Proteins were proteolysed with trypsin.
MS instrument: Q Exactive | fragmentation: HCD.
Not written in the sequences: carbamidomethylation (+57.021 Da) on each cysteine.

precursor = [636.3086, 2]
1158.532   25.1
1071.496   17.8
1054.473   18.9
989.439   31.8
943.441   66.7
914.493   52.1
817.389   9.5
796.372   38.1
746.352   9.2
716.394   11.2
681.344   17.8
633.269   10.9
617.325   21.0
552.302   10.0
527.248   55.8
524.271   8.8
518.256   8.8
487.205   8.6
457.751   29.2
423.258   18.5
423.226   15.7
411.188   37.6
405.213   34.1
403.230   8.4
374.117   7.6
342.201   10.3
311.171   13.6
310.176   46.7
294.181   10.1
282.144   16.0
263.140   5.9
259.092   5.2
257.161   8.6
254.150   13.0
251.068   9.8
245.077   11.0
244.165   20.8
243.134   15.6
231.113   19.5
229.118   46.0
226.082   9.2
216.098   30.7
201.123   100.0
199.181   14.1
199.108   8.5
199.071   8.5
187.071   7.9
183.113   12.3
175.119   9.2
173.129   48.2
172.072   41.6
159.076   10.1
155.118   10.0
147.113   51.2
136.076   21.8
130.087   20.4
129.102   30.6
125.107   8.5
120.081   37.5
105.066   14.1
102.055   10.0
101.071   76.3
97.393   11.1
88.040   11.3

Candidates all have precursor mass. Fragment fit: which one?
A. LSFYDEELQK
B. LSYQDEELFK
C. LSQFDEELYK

C
Matching b and y ions: 4 for A, 5 for B and 10 for C.

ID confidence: 99%
Annotated peaks: y1 147.113, y2 310.176, y3 423.258, y4 552.302, y5 681.344, y6 796.372, y7 943.441, y8 1071.496, y9 1158.532, b2 201.123, y1-18 129.102, y1-17 130.087, y8-17 1054.473, y8-18^2 527.248, b2-18 183.113, b3-18 311.171, a2 173.129, internal SQ 216.098, internal EL 243.134, internal DE 245.077, internal EE 259.092, internal DEE 374.117, internal DEEL 487.205, D immonium 88.040, Q immonium 101.071, E immonium 102.055, F immonium 120.081, Y immonium 136.076